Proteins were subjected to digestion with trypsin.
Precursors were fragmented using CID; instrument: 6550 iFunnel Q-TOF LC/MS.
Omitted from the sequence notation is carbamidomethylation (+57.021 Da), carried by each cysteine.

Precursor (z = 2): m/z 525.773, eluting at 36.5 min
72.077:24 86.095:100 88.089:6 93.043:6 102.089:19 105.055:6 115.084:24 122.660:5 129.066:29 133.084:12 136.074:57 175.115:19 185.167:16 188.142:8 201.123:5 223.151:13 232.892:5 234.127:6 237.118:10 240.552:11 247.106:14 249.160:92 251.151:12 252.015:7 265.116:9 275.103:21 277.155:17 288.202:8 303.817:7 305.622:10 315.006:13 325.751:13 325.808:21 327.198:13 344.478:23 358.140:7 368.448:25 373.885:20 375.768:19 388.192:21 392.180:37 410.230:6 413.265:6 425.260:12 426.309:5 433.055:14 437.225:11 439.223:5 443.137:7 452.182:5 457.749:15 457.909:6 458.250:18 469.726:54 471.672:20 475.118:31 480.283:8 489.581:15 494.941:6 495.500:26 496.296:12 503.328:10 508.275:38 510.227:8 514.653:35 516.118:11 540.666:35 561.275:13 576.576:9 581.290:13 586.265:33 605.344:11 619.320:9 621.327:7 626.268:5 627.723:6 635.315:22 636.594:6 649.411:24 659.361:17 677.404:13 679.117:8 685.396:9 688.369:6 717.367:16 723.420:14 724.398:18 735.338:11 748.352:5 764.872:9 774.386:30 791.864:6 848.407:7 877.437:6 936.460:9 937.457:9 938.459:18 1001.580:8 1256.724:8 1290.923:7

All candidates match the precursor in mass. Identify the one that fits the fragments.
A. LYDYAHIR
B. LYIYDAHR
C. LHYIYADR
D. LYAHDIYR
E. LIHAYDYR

Answer A: LYDYAHIR. Matched fragment ions of the b and y series: 9 for A, 4 for B, 3 for C, 4 for D and 2 for E.

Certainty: 99%
Peak annotations: 86.10: imm(L/I), 136.07: imm(Y), 175.12: y1, 249.16: a2, 277.16: b2, 288.20: y2, 392.18: b3, 425.26: y3, 496.30: y4, 659.36: y5, 774.39: y6, 937.46: y7